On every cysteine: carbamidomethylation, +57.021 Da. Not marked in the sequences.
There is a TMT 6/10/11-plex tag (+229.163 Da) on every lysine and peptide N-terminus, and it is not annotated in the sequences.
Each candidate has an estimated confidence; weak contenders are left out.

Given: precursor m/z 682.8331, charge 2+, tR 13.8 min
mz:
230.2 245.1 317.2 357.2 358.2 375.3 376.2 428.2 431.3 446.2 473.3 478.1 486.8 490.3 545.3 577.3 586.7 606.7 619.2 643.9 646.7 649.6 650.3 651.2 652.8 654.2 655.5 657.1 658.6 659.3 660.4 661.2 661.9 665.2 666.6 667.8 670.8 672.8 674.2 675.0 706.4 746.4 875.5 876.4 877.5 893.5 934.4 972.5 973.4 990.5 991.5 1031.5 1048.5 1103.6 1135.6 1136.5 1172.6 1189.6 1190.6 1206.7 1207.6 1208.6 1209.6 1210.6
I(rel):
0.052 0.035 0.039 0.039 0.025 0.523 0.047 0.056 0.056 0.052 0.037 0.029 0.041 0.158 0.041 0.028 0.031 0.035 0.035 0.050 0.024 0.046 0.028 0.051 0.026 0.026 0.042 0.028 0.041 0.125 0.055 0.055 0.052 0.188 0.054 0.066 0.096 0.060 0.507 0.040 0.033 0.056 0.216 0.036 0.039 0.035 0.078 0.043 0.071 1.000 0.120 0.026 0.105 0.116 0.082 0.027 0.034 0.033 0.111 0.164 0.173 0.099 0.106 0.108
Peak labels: {"375.3": "y3 +LSR", "490.3": "y4 +D", "706.4": "y6 +SE", "877.5": "y8 +GN", "934.4": "y9 +G", "1048.5": "y10 +N", "317.2": "b1 +S", "431.3": "b2 +N", "545.3": "b4 +GG", "659.3": "b5 +N", "746.4": "b6 +S", "875.5": "b7 +E", "990.5": "b8 +D", "1103.6": "b9 +L", "1190.6": "b10 +S", "245.1": "y2-NH3", "357.2": "y3-H2O", "473.3": "y4-NH3", "1031.5": "y10-NH3", "972.5": "b8-H2O", "973.4": "b8-NH3", "1172.6": "b10-H2O", "674.2": "precursor-H2O++", "376.2": "y3 13C", "660.4": "b5 13C", "876.4": "b7 13C", "991.5": "b8 13C"}
Peptide: SNGGNSEDLSR
Posterior probability: 99%
Modifications: only the fixed ones | Chemical formula: C50[13C]4H90N17[15N]O23 | Mass error: -1.0 ppm | Bonds covered: 10 of 10 | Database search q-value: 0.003 | Taxon: Mus musculus | Termini: one end was not made by the enzyme

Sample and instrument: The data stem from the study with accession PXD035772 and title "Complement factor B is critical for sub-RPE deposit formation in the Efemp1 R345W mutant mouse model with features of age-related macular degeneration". Sampled organism(s): Mus musculus. The study tests whether alternative complement pathway factor B (Cfb) is needed for sub-RPE deposit formation in Efemp1 R345W knock-in mice, a model with features of age-related macular degeneration. Eye proteomes from aged mice of different genotypes were compared by TMT11 multiplexed quantitative proteomics. All runs are fractions of one pooled labelled sample. Digestion of the proteins employed trypsin. Peptides were fragmented with CID and the spectra were recorded on Orbitrap Fusion Lumos. Fragment m/z values are accurate only to about 0.5.